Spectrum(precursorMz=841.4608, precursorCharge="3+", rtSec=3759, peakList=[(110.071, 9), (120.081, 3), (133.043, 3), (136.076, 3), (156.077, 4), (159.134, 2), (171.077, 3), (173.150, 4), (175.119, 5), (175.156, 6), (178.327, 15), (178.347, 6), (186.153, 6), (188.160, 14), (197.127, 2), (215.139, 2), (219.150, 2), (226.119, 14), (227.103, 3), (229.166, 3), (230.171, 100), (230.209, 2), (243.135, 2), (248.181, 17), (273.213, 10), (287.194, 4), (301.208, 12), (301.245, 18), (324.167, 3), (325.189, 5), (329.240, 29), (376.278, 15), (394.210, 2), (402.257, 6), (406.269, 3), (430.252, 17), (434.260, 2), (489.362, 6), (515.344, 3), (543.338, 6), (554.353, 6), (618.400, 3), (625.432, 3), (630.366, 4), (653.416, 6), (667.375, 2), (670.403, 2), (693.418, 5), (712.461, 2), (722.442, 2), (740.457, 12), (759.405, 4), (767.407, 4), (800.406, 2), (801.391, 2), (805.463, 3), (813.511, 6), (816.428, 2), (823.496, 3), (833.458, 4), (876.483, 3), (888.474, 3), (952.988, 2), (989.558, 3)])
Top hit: [+229.1629]-AELSEGK[+229.1629]C[+57.0215]AELEEELK[+229.1629] [high, 99%]
Mods: a TMT 6/10/11-plex tag on the N-terminus, a TMT 6/10/11-plex tag on K7, carbamidomethylation on C8 and a TMT 6/10/11-plex tag on K16 | Formula: C100[13C]12H187N22[15N]3O37S | Calculated monoisotopic mass: 2521.3554 Da | Precursor mass error: +2.0 ppm | Backbone bonds with an ion: 13 of 15 | From protein: Tropomyosin alpha-1 chain (TPM1, P09493) | Residues: 183-198 | Organism: Homo sapiens | Order not shown by the fragments: K7-C8, A9-E10
Labelled peaks:
133.04	imm C(cam)
230.17	tag ion
273.21	a_1
301.21	b_1
376.28	y_1
402.26	a_2
430.25	b_2
489.36	y_2
515.34	a_3
543.34	b_3
618.40	y_3
630.37	b_4
667.38	b_8++
759.41	b_5
767.41	b_10++
816.43	b_6
876.48	y_5
888.47	b_12++
952.99	b_13++
989.56	y_6

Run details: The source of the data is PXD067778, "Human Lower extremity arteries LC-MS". Sample organism: Homo sapiens. The study screens proteins in lower extremity arteries from patients with type 2 diabetes and from non-diabetic controls to find therapeutic targets for diabetic vascular complications. Three diabetic and three control artery samples, obtained at amputation, were labelled with a 6-plex TMT and measured together in repeated injections. Recorded for this sample: material: lower extremity artery. Proteolysis: trypsin. Acquisition details: instrument TripleTOF 5600, fragmentation HCD.